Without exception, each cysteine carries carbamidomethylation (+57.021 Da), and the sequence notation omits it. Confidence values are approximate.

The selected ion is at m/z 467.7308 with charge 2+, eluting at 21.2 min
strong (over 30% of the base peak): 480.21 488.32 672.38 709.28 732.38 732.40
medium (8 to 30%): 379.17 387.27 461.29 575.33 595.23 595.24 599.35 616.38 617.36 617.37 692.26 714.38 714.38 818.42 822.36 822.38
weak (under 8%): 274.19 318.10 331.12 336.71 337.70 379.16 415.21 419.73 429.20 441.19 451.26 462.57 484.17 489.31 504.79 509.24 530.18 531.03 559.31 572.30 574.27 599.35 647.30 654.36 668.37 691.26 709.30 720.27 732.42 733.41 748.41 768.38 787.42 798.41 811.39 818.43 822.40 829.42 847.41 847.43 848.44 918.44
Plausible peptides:
1. SN[Deamidated]DQ[Deamidated]TIVR (prob. 0.98)
Molecular formula: C37H63N11O17
Explained intensity: 22%
Bond coverage: 6 of 7
Annotation: 274.19 -> y2, 387.27 -> y3, 488.32 -> y4, 617.36 -> y5, 732.40 -> y6, 847.41 -> y7, 318.10 -> b3, 599.35 -> y5-H2O, 714.38 -> y6-H2O, 829.42 -> y7-H2O, 415.21 -> y7-H2O++, 530.18 -> b5-H2O

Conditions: The sample was sourced from Chryseobacterium nematophagum. The sample was digested using trypsin. Instrument: timsTOF HT.